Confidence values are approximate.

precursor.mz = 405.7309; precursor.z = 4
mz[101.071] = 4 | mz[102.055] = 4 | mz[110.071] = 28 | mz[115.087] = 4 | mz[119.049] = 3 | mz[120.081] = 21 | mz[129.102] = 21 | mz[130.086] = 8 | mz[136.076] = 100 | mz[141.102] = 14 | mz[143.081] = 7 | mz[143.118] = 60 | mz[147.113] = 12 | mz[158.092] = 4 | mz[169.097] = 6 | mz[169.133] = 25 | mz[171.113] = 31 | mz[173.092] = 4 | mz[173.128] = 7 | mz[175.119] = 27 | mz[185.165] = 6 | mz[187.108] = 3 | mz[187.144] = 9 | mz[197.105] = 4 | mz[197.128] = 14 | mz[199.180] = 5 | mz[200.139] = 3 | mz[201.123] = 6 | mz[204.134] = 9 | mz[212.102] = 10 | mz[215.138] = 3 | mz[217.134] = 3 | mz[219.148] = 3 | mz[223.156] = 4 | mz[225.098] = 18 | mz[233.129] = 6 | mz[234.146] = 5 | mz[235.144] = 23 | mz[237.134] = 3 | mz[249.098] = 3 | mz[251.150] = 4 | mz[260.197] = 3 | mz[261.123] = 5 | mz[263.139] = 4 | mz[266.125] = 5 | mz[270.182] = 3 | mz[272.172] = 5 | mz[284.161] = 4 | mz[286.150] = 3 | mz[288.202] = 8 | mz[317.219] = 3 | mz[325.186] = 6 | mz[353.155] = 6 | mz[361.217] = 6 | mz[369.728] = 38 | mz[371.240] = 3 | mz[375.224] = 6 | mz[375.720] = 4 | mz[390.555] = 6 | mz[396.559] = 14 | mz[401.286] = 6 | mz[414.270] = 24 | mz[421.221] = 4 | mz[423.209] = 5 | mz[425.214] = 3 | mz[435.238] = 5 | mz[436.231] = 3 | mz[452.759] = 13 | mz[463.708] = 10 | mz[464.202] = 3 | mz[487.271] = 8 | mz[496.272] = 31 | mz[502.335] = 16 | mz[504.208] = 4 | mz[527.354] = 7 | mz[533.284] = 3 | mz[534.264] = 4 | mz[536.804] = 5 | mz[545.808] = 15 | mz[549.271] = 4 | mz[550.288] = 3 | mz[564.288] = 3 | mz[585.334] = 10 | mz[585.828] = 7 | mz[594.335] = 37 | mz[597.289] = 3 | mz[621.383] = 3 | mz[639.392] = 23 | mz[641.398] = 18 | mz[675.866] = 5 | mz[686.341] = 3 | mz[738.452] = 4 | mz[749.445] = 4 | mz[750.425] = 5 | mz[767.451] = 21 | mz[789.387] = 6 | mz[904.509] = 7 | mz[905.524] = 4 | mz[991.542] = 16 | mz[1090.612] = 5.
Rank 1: VAVYPVSHQHTILR, probability 0.99
Chemical formula: C74H118N22O19 | Monoisotopic mass: 1618.8944 Da | Precursor mass error: +0.1 ppm | Cleavages seen: 12 of 13
Annotated peaks:
m/z 101.071: imm. Q
m/z 110.071: imm. H
m/z 136.076: imm. Y
m/z 143.118: a(2)
m/z 158.092: y(1)-17
m/z 169.097: int. VS-18
m/z 169.133: int. PV-28
m/z 171.113: b(2)
m/z 175.119: y(1)
m/z 187.108: int. VS
m/z 187.144: int. TI-28
m/z 197.105: int. SH-28
m/z 197.128: int. PV
m/z 215.138: int. TI
m/z 225.098: int. SH
m/z 233.129: int. YP-28
m/z 235.144: int. VY-28
m/z 261.123: int. YP
m/z 263.139: int. VY
m/z 266.125: int. HQ
m/z 270.182: b(3)
m/z 284.161: int. PVS
m/z 288.202: y(2)
m/z 353.155: int. SHQ
m/z 375.224: y(6)-18^2
m/z 375.720: y(6)-17^2
m/z 396.559: y(10)^3
m/z 401.286: y(3)
m/z 421.221: int. PVSH
m/z 452.759: y(7)^2
m/z 487.271: y(8)-18^2
m/z 496.272: y(8)^2
m/z 502.335: y(4)
m/z 536.804: y(9)-18^2
m/z 545.808: y(9)^2
m/z 585.334: y(10)-18^2
m/z 594.335: y(10)^2
m/z 621.383: y(5)-18
m/z 639.392: y(5)
m/z 675.866: y(11)^2
m/z 686.341: int. PVSHQH
m/z 749.445: y(6)-18
m/z 750.425: y(6)-17
m/z 767.451: y(6)
m/z 904.509: y(7)
m/z 991.542: y(8)
m/z 1090.612: y(9)

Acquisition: Species of origin: Drosophila melanogaster. Peptides were produced with trypsin as the protease. Recorded with HCD fragmentation (instrument: Q Exactive).